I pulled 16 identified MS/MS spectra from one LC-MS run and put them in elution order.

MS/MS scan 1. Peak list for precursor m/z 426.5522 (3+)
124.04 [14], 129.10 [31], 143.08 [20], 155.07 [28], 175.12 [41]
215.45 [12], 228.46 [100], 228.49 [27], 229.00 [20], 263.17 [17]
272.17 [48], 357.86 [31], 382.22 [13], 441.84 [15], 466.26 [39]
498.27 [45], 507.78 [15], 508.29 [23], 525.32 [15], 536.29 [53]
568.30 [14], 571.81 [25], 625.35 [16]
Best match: AAGM[Oxidation]GSYVPPRR
Posterior probability: 90%
Modified residues: oxidation on M4
Calculated mass: 1276.6346 Da
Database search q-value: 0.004
Observed mass: 1276.635 Da
Annotated peaks: y1 at 175.12, y4 at 525.32, y4++ at 263.17, y8++ at 466.26, y10++ at 568.30, b2 at 143.08, y4-NH3 at 508.29, y10-CH4SO++ at 536.29

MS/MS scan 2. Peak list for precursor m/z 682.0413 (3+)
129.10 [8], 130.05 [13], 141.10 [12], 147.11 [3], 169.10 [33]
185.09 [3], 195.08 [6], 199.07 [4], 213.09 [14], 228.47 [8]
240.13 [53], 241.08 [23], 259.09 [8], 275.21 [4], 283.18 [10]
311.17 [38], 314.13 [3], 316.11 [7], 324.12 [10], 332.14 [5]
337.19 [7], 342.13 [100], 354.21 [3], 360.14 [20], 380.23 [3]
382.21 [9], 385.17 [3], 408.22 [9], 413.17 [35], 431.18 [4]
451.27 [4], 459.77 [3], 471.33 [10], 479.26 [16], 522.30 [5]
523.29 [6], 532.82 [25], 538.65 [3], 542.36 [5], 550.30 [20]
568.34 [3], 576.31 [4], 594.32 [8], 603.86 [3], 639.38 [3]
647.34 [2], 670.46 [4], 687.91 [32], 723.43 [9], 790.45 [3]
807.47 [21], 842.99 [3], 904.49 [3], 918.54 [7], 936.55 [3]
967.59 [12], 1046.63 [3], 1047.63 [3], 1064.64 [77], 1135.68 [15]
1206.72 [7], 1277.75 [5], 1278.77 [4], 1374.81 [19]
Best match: [Acetyl]-SETAPAAPAAAPPAEKAPVKK
Posterior probability: 99%
Modified residues: acetylation on the N-terminus
Calculated mass: 2043.1001 Da
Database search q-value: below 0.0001
Observed mass: 2043.102 Da
Annotated peaks: y1 at 147.11, y2 at 275.21, y4 at 471.33, y5 at 542.36, y6 at 670.46, y9 at 967.59, y10 at 1064.64, y10++ at 532.82, y11 at 1135.68, y11++ at 568.34, y12 at 1206.72, y12++ at 603.86, y13 at 1277.75, y13++ at 639.38, y14 at 1374.81, y14++ at 687.91, y15++ at 723.43, y17++ at 807.47, y18++ at 842.99, b1 at 130.05, b2 at 259.09, b3 at 360.14, b4 at 431.18, y1-H2O at 129.10, y10-H2O at 1046.63, b2-H2O at 241.08, b3-H2O at 342.13, b4-H2O at 413.17, a3 at 332.14, AP-CO internal at 141.10, AP internal at 169.10, APA internal at 240.13, APAA internal at 311.17, PAAP internal at 337.19, PAAPA internal at 408.22, PAAPAA internal at 479.26, PPAEK internal at 523.29, PPAEKA internal at 594.32, y10-H2O 13C at 1047.63

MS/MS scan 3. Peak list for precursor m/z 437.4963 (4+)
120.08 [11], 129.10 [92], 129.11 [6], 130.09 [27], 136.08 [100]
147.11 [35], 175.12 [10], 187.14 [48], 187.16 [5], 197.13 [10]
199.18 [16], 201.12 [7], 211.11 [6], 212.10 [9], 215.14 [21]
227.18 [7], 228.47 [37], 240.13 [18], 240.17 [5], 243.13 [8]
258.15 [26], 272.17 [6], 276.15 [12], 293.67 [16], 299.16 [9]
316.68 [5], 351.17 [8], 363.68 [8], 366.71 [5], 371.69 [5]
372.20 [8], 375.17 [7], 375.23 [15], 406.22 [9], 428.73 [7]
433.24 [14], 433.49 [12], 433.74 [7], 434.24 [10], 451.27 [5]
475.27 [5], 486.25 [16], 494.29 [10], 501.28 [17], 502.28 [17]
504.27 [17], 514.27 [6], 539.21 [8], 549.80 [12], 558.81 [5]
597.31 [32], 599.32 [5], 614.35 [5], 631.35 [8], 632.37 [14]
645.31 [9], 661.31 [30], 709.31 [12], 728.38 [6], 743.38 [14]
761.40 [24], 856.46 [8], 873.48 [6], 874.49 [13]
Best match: KKPNYELLEKEVEK
Posterior probability: 99%
Modified residues: none
Calculated mass: 1745.9564 Da
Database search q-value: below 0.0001
Observed mass: 1745.956 Da
Annotated peaks: y1 at 147.11, y2 at 276.15, y3 at 375.23, y4 at 504.27, y5 at 632.37, y5++ at 316.68, y6 at 761.40, y7 at 874.49, y8++ at 494.29, y9++ at 558.81, b2++ at 129.10, b5 at 631.35, b7 at 873.48, y1-NH3 at 130.09, y2-H2O at 258.15, y4-H2O at 486.25, y5-H2O at 614.35, b2-NH3 at 240.17, b4-NH3 at 451.27, b6-NH3 at 743.38, b6-H2O++ at 371.69, b6-NH3++ at 372.20, b7-NH3 at 856.46, b7-NH3++ at 428.73, b9-NH3++ at 549.80, precursor-NH3++++ at 433.24, LL-CO internal at 199.18, PN internal at 212.10, EL-CO internal at 215.14, LL internal at 227.18, EL internal at 243.13, PNY internal at 375.17, immonium Y at 136.08, precursor-NH3++++ 13C at 433.49, precursor-NH3++++ 13C2 at 433.74

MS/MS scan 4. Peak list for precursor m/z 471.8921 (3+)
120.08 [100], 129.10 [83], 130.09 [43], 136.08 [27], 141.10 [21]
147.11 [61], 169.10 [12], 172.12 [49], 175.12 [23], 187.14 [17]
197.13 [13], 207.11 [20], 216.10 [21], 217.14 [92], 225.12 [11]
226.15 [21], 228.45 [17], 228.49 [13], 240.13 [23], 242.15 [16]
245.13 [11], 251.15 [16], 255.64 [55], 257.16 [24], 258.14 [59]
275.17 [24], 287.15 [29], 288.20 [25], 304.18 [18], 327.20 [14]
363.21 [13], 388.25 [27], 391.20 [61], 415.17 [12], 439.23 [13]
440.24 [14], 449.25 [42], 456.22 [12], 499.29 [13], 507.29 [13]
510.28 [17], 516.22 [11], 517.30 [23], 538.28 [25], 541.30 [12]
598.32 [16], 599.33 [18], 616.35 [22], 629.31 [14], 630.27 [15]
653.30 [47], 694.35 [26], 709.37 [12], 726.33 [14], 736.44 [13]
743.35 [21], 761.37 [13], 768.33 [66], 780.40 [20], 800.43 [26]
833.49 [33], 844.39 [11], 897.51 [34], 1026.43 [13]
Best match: FRSFDDEEIQK
Posterior probability: 99%
Modified residues: none
Calculated mass: 1412.6572 Da
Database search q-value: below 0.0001
Observed mass: 1412.654 Da
Annotated peaks: y1 at 147.11, y2 at 275.17, y3 at 388.25, y4 at 517.30, y6 at 761.37, b2 at 304.18, b3 at 391.20, b4 at 538.28, b5 at 653.30, b6 at 768.33, b8 at 1026.43, y1-H2O at 129.10, y1-NH3 at 130.09, y2-H2O at 257.16, y2-NH3 at 258.14, y4-H2O at 499.29, y5-NH3 at 629.31, y6-H2O at 743.35, b2-NH3 at 287.15, a3 at 363.21, a4 at 510.28, immonium F at 120.08

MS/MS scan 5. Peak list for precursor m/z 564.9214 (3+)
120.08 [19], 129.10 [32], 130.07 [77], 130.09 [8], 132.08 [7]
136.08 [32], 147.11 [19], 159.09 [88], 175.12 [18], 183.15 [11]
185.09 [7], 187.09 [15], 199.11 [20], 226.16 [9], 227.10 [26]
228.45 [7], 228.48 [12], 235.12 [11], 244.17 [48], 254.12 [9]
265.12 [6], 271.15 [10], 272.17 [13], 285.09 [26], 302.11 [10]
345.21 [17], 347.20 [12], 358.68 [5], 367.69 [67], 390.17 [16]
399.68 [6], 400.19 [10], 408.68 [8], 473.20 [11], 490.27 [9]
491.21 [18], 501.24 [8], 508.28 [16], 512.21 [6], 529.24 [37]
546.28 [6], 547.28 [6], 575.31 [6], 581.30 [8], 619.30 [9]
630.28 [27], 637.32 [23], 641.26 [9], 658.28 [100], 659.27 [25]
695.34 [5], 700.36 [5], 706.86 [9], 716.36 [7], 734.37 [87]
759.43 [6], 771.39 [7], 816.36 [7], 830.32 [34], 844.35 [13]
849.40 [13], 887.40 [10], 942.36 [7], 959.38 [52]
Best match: NREEEWDPEYTPK
Posterior probability: 99%
Modified residues: none
Calculated mass: 1691.7427 Da
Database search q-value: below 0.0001
Observed mass: 1691.742 Da
Annotated peaks: y1 at 147.11, y2 at 244.17, y3 at 345.21, y4 at 508.28, y5 at 637.32, y6 at 734.37, y6++ at 367.69, y7 at 849.40, b2 at 271.15, b3 at 400.19, b4 at 529.24, b4++ at 265.12, b5 at 658.28, b6 at 844.35, b7 at 959.38, y1-H2O at 129.10, y1-NH3 at 130.09, y2-H2O at 226.16, y4-H2O at 490.27, y5-H2O at 619.30, y6-H2O at 716.36, y6-H2O++ at 358.68, b2-NH3 at 254.12, b5-NH3 at 641.26, b7-NH3 at 942.36, a4 at 501.24, a5 at 630.28, a6 at 816.36, TP internal at 199.11, PE internal at 227.10, WD internal at 302.11, PEY internal at 390.17, PEYT internal at 491.21, immonium Y at 136.08, immonium W at 159.09

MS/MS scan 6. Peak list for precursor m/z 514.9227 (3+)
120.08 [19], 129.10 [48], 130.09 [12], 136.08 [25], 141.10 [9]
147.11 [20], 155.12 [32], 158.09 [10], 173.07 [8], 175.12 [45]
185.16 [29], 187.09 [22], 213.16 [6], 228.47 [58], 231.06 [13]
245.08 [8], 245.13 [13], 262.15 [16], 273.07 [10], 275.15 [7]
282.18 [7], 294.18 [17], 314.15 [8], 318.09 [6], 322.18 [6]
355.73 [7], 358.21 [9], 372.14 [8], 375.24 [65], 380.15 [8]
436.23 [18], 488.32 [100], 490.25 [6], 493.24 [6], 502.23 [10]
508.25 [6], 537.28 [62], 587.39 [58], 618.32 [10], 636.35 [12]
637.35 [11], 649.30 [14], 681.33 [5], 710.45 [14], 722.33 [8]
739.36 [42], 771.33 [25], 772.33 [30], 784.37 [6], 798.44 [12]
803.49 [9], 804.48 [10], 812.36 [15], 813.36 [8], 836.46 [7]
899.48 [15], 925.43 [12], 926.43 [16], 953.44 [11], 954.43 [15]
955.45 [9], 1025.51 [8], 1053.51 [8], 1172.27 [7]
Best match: RETDFYLQSVER
Posterior probability: 99%
Modified residues: none
Calculated mass: 1541.7474 Da
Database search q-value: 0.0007
Observed mass: 1541.746 Da
Annotated peaks: y1 at 175.12, y4 at 490.25, y5 at 618.32, b4 at 502.23, b5 at 649.30, b6 at 812.36, b7 at 925.43, b8 at 1053.51, y1-NH3 at 158.09, a8 at 1025.51, immonium F at 120.08, immonium Y at 136.08

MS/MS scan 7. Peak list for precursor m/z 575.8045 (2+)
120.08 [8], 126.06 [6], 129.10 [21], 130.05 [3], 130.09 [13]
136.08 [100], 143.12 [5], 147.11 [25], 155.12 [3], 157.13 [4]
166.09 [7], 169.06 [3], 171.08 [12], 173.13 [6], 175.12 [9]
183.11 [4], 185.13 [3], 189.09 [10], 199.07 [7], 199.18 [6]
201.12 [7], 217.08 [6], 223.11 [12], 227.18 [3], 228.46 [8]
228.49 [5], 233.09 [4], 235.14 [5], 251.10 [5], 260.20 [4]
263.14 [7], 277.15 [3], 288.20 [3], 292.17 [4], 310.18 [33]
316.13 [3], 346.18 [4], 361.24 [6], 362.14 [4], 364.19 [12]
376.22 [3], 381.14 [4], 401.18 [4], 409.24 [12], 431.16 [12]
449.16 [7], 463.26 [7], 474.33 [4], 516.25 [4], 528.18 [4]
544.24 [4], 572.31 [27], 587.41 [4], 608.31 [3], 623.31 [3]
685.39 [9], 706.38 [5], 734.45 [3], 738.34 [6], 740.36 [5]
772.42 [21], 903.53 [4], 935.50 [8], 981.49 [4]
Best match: EGETM[Oxidation]ILTLK
Posterior probability: 90%
Modified residues: oxidation on M5
Calculated mass: 1149.5951 Da
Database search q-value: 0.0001
Observed mass: 1149.594 Da
Annotated peaks: y1 at 147.11, y2 at 260.20, y3 at 361.24, y4 at 474.33, y5 at 587.41, y6 at 734.45, y1-H2O at 129.10, y1-NH3 at 130.09, y7-H2O++ at 409.24, b2-H2O at 169.06
Probably mixed in: ESYSIYVYK/2 at m/z 576.28, with b2 at 217.08, y2 at 310.18, y4 at 572.31, y5 at 685.39, y6 at 772.42, y7 at 935.50

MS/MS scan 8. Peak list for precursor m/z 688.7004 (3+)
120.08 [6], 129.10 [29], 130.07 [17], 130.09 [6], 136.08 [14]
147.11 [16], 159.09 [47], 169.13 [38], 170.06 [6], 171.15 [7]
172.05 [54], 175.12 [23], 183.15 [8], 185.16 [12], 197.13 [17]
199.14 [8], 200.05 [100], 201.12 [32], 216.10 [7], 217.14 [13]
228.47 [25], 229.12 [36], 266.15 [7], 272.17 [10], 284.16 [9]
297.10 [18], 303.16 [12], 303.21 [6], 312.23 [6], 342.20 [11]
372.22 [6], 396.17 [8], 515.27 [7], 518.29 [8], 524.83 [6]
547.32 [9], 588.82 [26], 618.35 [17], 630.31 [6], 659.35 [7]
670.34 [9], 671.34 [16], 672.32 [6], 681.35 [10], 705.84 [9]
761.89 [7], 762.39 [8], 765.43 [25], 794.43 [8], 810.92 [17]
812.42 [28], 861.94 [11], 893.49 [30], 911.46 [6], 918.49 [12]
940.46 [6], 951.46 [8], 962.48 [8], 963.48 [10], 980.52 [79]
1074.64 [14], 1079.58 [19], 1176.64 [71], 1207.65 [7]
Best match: VELVTGEEGEKVLYSQGVK
Posterior probability: 99%
Modified residues: none
Calculated mass: 2063.0787 Da
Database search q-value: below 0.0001
Observed mass: 2063.079 Da
Annotated peaks: y1 at 147.11, y3 at 303.21, y5 at 518.29, y6 at 681.35, y7 at 794.43, y11 at 1207.65, y14++ at 761.89, y15++ at 812.42, y16++ at 861.94, y17++ at 918.49, b2 at 229.12, b3 at 342.20, y1-H2O at 129.10, y1-NH3 at 130.09, a2 at 201.12, immonium Y at 136.08, y14++ 13C at 762.39

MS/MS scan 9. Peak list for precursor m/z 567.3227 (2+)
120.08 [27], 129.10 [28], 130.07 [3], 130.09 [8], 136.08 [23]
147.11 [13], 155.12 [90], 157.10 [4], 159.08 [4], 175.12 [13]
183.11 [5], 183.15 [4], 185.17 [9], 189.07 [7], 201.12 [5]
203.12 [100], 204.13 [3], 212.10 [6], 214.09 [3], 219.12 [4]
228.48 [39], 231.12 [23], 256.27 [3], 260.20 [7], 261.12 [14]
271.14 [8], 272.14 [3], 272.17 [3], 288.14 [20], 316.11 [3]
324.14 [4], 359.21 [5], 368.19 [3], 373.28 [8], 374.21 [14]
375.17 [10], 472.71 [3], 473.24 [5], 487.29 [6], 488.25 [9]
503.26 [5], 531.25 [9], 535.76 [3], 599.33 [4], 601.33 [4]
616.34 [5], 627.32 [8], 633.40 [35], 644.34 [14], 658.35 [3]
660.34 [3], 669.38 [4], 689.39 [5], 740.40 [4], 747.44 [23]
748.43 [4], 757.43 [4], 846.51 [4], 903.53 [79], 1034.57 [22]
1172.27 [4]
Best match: VMGVNPYILK
Posterior probability: 99%
Modified residues: none
Calculated mass: 1132.6315 Da
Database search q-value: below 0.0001
Observed mass: 1132.631 Da
Annotated peaks: y1 at 147.11, y2 at 260.20, y3 at 373.28, y5 at 633.40, y6 at 747.44, y7 at 846.51, y8 at 903.53, y9 at 1034.57, b2 at 231.12, b3 at 288.14, y1-H2O at 129.10, y1-NH3 at 130.09, a2 at 203.12, GV internal at 157.10, MG internal at 189.07, NP internal at 212.10, PY internal at 261.12, GVN internal at 271.14, GVNP internal at 368.19, PYI internal at 374.21, NPY internal at 375.17, PYIL internal at 487.29, NPYI internal at 488.25, immonium Y at 136.08

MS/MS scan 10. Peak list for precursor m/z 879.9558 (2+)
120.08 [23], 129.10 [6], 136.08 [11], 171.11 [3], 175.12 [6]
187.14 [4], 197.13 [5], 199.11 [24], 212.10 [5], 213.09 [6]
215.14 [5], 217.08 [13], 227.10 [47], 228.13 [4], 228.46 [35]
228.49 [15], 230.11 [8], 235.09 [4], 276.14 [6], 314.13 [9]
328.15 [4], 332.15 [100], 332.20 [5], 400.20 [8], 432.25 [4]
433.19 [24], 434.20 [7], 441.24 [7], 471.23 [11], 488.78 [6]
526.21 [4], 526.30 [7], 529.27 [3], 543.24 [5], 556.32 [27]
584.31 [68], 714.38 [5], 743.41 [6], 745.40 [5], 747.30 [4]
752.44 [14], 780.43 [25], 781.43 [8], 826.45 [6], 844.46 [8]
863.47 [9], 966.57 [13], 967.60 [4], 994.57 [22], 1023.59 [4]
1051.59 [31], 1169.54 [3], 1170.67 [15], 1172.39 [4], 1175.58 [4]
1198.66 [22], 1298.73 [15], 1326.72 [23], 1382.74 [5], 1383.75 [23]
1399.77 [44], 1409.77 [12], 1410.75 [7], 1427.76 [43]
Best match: RNEALPVTLGFQTPES
Posterior probability: 99%
Modified residues: none
Calculated mass: 1757.8948 Da
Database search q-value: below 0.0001
Observed mass: 1757.897 Da
Annotated peaks: y2 at 235.09, y3 at 332.15, y4 at 433.19, b3 at 400.20, b4 at 471.23, b5 at 584.31, b7 at 780.43, b8++ at 441.24, b9 at 994.57, b10 at 1051.59, b10++ at 526.30, b11 at 1198.66, b12 at 1326.72, b13 at 1427.76, b13++ at 714.38, y2-H2O at 217.08, y3-H2O at 314.13, y5-H2O at 543.24, b8-H2O at 863.47, b8-H2O++ at 432.25, b9-H2O++ at 488.78, b13-H2O at 1409.77, b13-NH3 at 1410.75, a5 at 556.32, a7 at 752.44, a9 at 966.57, a10 at 1023.59, a11 at 1170.67, a12 at 1298.73, a13 at 1399.77, LG internal at 171.11, TL-CO internal at 187.14, PV internal at 197.13, TP internal at 199.11, QT-H2O internal at 212.10, TL internal at 215.14, PE internal at 227.10, QT internal at 230.11, FQ internal at 276.14, TPE internal at 328.15, GFQT internal at 434.20, immonium F at 120.08

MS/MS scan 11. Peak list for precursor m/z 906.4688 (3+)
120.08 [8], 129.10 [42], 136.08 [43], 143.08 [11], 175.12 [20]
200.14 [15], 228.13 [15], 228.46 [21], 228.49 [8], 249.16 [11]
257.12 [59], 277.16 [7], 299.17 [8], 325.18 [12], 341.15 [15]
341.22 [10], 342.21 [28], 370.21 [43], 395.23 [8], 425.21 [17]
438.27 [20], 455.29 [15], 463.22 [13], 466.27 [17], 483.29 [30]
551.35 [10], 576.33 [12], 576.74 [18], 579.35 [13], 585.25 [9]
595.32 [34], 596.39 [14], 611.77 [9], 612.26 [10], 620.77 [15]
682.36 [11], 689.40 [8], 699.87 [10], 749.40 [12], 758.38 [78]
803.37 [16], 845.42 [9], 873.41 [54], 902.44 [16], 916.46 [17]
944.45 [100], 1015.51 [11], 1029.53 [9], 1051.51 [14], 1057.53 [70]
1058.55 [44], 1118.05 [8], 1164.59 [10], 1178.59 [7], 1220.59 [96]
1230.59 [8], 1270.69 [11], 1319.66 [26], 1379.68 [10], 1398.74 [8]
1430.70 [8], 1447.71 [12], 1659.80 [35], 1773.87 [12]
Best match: AANLLLGYKNPDQVYLADYGLSYR
Posterior probability: 99%
Modified residues: none
Calculated mass: 2716.3861 Da
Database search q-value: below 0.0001
Observed mass: 2716.385 Da
Annotated peaks: y1 at 175.12, y3 at 425.21, y5 at 595.32, y6 at 758.38, y7 at 873.41, y8 at 944.45, y9 at 1057.53, y10 at 1220.59, y11 at 1319.66, y12 at 1447.71, y14 at 1659.80, y19++ at 1118.05, b2 at 143.08, b3 at 257.12, b4 at 370.21, b5 at 483.29, b12 at 1270.69, b13 at 1398.74, b13++ at 699.87, b14++ at 749.40, y12-NH3 at 1430.70, b5-NH3 at 466.27, b6-NH3 at 579.35, a4 at 342.21, a5 at 455.29, NL-CO internal at 200.14, NL internal at 228.13, YL-CO internal at 249.16, YL internal at 277.16, ANL internal at 299.17, PDQ internal at 341.15, NLL internal at 341.22, immonium Y at 136.08

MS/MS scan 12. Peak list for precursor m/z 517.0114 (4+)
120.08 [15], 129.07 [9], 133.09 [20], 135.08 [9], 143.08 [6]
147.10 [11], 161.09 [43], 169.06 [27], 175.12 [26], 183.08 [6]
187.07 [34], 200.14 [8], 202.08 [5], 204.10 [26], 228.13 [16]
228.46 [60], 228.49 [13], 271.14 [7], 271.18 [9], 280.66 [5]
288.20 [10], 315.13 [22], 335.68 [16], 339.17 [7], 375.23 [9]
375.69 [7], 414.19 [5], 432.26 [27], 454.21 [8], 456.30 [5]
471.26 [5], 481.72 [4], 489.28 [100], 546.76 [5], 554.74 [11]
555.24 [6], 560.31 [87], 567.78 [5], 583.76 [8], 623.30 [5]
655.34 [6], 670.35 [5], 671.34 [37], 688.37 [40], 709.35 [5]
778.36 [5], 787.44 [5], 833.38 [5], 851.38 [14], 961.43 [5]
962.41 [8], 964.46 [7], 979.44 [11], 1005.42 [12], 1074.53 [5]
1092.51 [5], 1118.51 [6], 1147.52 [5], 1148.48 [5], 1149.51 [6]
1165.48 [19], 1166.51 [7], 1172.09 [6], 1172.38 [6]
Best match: QQGFDRNM[Oxidation]LGTLAGANSLR
Posterior probability: 90%
Modified residues: oxidation on M8
Calculated mass: 2064.0171 Da
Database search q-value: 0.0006
Observed mass: 2064.016 Da
Annotated peaks: y1 at 175.12, y2 at 288.20, y3 at 375.23, y4 at 489.28, y5 at 560.31, y5++ at 280.66, y7 at 688.37, y2-NH3 at 271.18, y7-NH3 at 671.34, y7-H2O++ at 335.68, y10-H2O++ at 471.26, immonium F at 120.08

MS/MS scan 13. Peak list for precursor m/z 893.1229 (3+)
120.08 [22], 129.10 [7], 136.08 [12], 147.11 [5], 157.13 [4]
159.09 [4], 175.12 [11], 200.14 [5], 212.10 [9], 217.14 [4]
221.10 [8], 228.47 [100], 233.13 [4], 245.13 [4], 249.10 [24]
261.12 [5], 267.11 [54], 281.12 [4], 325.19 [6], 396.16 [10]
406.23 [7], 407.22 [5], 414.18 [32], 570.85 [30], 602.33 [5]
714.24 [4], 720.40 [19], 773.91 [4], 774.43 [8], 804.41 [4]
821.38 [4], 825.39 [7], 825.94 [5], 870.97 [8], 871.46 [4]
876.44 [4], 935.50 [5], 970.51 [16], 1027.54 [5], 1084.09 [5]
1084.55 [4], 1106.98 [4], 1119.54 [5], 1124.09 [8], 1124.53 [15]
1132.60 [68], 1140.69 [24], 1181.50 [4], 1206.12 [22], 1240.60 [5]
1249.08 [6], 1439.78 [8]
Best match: EHFPNLAQWDSPDPLRPLEFLR
Posterior probability: 90%
Modified residues: none
Calculated mass: 2676.3449 Da
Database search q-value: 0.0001
Observed mass: 2676.347 Da
Annotated peaks: y1 at 175.12, y9 at 1140.69, y9++ at 570.85, y12 at 1439.78, y12++ at 720.40, y14++ at 870.97, y16++ at 970.51, y19++ at 1132.60, y20++ at 1206.12, b2 at 267.11, b3 at 414.18, y19-NH3++ at 1124.09, b2-H2O at 249.10, b3-H2O at 396.16, PN internal at 212.10, FP internal at 245.13, PNL internal at 325.19, immonium F at 120.08, immonium W at 159.09

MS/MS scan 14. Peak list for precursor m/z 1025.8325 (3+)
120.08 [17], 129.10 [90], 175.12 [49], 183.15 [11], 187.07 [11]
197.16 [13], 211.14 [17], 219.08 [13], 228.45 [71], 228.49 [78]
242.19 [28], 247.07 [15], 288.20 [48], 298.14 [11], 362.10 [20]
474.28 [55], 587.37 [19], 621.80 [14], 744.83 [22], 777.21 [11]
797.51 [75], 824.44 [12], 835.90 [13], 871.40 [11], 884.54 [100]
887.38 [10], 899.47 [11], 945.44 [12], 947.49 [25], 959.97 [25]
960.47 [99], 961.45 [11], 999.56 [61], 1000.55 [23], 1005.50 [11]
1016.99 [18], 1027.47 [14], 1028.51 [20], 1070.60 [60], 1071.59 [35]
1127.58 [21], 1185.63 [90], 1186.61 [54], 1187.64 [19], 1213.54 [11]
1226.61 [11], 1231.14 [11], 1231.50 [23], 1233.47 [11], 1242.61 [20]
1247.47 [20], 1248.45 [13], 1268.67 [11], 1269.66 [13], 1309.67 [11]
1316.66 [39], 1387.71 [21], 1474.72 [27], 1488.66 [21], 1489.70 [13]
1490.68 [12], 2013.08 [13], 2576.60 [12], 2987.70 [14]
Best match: KIPLM[Oxidation]NGEEVDMDLSAMDADSPLLWIR
Posterior probability: 99%
Modified residues: oxidation on M5
Calculated mass: 3074.4763 Da
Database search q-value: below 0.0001
Observed mass: 3074.476 Da
Annotated peaks: y1 at 175.12, y2 at 288.20, y3 at 474.28, y4 at 587.37, y6 at 797.51, y7 at 884.54, y8 at 999.56, y9 at 1070.60, y10 at 1185.63, y11 at 1316.66, y12 at 1387.71, y13 at 1474.72, y25+++ at 945.44, b2 at 242.19, b8 at 899.47, b9 at 1028.51, b10 at 1127.58, b11 at 1242.61, b11++ at 621.80, b13 at 1488.66, b13++ at 744.83, b15-H2O++ at 835.90, b16-H2O++ at 871.40, IP-CO internal at 183.15, GE internal at 187.07, IP internal at 211.14, DM-CO internal at 219.08, DM internal at 247.07, DMD internal at 362.10

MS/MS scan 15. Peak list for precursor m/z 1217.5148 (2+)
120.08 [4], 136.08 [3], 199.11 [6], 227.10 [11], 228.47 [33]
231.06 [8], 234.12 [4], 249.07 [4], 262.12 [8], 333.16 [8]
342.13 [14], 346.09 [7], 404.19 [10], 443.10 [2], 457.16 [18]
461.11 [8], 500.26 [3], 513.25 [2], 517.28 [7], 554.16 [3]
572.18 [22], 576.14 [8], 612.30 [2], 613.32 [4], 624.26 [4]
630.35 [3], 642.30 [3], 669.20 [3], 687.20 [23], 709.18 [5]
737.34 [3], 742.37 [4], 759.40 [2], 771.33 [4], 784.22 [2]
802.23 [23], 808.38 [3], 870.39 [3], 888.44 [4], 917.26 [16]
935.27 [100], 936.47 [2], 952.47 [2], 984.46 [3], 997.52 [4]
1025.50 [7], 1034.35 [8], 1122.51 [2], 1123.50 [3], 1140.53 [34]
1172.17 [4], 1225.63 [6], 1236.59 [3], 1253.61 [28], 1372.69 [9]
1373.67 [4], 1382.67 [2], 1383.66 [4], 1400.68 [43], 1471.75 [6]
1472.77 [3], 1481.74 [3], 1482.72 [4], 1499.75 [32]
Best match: NFAALLEEHDIFVPEDDDDDD
Posterior probability: 99%
Modified residues: none
Calculated mass: 2433.0132 Da
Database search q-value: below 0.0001
Observed mass: 2433.015 Da
Annotated peaks: y2 at 249.07, y6 at 709.18, y8 at 935.27, y9 at 1034.35, b2 at 262.12, b3 at 333.16, b4 at 404.19, b5 at 517.28, b7 at 759.40, b8 at 888.44, b9 at 1025.50, b10 at 1140.53, b11 at 1253.61, b12 at 1400.68, b13 at 1499.75, y2-H2O at 231.06, y3-H2O at 346.09, y4-H2O at 461.11, y5-H2O at 576.14, y8-H2O at 917.26, b6-NH3 at 613.32, b7-NH3 at 742.37, b10-H2O at 1122.51, b10-NH3 at 1123.50, b11-NH3 at 1236.59, b12-H2O at 1382.67, b12-NH3 at 1383.66, b13-H2O at 1481.74, b13-NH3 at 1482.72, a2 at 234.12, a12 at 1372.69, a13 at 1471.75, PE-CO internal at 199.11, PE internal at 227.10, PED internal at 342.13, PEDD internal at 457.16, PEDDD internal at 572.18, PEDDDD internal at 687.20, immonium F at 120.08

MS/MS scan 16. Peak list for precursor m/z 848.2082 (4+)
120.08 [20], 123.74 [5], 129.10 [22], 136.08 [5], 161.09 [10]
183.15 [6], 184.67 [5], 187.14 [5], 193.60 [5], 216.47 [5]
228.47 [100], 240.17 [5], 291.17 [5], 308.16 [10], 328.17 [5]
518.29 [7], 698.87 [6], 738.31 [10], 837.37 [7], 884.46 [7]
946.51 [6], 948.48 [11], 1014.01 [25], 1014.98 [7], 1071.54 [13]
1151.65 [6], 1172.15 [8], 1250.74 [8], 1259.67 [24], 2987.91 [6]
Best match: LKLPILSEEQVIMEAVAEHPIVIVCGETGSGK
Posterior probability: 90%
Modified residues: none
Calculated mass: 3388.7986 Da
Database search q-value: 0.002
Observed mass: 3388.804 Da
Annotated peaks: y3 at 291.17, y8 at 738.31, y9 at 837.37, y13 at 1259.67, y14++ at 698.87, y19++ at 948.48, y20++ at 1014.01, b11 at 1250.74, y1-H2O at 129.10

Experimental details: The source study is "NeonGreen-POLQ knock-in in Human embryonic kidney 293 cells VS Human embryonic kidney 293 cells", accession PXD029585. The origin of the sample is Homo sapiens. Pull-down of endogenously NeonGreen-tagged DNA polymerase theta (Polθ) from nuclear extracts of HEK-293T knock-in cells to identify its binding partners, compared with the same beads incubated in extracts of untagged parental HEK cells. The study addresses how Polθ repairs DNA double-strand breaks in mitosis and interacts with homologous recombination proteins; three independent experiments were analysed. Nuclear extracts (5 mg) immunoprecipitated with mNeonGreen-Trap magnetic agarose beads, on-bead trypsin/LysC digestion, C18 StageTip desalting; label-free nanoLC-MS/MS on Orbitrap Exploris 480. Sample details: strain: HEK-293T; material: nuclear extract; extract: mNeonGreen-Trap immunoprecipitation. Proteolysis was carried out with trypsin. Mass spectrometer: Orbitrap Exploris 480. Fragmentation method: HCD.